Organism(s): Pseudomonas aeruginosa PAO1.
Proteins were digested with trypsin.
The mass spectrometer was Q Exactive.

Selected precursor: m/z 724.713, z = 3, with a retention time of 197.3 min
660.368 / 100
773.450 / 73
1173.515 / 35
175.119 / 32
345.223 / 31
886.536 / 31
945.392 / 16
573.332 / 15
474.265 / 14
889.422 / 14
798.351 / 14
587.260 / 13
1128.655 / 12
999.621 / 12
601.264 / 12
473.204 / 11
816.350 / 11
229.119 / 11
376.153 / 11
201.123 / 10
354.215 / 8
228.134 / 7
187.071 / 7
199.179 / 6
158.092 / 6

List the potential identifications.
{"M(ox)DLGPASQEVELLLSVEGIR": "99%"}

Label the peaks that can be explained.
175.119 (y1), 345.223 (y3), 474.265 (y4), 573.332 (y5), 660.368 (y6), 773.450 (y7), 886.536 (y8), 999.621 (y9), 1128.655 (y10), 376.153 (b3), 601.264 (b6), 816.350 (b8), 945.392 (b9), 1173.515 (b11), 158.092 (y1-NH3), 798.351 (b8-H2O), 187.071 (internal EG), 201.123 (internal LS), 229.119 (internal DL)

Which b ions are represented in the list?
b3, b6, b8, b9 and b11.

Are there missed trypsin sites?
None present.